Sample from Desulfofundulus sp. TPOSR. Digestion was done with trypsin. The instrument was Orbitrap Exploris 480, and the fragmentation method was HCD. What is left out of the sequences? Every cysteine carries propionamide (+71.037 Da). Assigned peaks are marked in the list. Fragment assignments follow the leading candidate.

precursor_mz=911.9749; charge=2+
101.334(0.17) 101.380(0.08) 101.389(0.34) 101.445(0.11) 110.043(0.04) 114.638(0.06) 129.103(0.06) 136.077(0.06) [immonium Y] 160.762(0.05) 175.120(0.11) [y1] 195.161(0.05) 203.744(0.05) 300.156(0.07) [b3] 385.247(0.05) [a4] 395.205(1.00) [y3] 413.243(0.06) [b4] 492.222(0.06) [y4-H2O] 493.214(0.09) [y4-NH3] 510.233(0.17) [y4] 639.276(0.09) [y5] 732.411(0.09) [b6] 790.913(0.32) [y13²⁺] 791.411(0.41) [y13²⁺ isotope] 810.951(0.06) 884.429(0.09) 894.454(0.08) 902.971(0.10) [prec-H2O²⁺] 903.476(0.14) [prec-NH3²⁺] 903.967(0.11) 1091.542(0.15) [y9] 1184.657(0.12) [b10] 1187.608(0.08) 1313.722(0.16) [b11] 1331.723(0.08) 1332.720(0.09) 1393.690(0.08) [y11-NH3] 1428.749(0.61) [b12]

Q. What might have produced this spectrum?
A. IEGIYRPILEEN(+0.98)GYR, 0.99

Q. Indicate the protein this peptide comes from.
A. DRTGG domain-containing protein (SAMN02745219_01242, A0A1M6EMC6, Desulfofundulus thermosubterraneus), residues 178 to 192.

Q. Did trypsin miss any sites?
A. No site was missed.